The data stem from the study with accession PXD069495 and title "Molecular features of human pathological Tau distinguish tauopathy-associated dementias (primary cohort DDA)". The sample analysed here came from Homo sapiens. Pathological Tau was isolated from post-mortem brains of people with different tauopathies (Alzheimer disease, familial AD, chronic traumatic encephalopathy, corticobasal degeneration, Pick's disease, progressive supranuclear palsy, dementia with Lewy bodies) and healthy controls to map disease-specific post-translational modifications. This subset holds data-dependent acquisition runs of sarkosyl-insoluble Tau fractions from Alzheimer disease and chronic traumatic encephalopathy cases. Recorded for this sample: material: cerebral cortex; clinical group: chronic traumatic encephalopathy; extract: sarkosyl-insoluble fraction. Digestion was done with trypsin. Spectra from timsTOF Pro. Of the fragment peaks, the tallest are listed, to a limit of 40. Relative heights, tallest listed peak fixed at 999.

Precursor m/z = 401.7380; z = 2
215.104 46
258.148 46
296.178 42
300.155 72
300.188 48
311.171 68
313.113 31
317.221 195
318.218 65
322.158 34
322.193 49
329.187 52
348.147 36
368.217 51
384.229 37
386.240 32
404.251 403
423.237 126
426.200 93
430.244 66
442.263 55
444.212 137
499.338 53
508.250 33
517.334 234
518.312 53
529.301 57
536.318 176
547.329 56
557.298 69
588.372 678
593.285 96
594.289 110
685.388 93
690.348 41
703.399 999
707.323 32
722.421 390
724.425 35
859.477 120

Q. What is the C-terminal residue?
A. K, that is, lysine.

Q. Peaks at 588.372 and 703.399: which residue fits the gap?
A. The step is 115.027; aspartate (D) has residue mass 115.027 and matches it.

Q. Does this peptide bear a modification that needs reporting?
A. Nope.

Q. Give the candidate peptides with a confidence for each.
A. VDALSGLK
Conf.: 99%

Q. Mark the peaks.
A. b2 = 215.10 | a3 = 258.15 | internal DAL = 300.16 | y3-NH3 = 300.19 | y3 = 317.22 | y4-H2O = 386.24 | y4 = 404.25 | y5 = 517.33 | y6 = 588.37 | y7-H2O = 685.39 | y7 = 703.40

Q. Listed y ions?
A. y3, y4, y5, y6 and y7.

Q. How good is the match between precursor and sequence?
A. Error +2.3 ppm vs. calculated m/z 401.7371.

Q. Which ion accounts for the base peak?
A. Peak m/z 703.399 -> y7: the last 7 residues (DALSGLK), charge 1+.